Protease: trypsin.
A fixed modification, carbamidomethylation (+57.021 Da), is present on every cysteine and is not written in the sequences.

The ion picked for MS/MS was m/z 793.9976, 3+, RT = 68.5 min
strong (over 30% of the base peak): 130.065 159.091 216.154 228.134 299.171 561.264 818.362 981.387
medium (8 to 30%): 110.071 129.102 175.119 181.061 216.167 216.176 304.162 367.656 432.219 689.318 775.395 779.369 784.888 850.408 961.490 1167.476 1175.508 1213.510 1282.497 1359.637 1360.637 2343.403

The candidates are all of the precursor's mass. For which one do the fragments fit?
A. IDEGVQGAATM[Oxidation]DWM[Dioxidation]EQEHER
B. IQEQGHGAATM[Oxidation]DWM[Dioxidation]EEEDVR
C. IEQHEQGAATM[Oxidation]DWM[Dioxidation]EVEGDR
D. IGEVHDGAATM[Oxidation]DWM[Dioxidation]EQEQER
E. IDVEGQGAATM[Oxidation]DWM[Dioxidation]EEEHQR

Answer: D

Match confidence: highly likely
Fragment ions: 175.119 is y1; 304.162 is y2; 432.219 is y3; 561.264 is y4; 689.318 is y5; 818.362 is y6; 981.387 is y7; 1167.476 is y8; 1282.497 is y9; 779.369 is b8; 850.408 is b9; 1213.510 is b12; 110.071 is imm H; 159.091 is imm W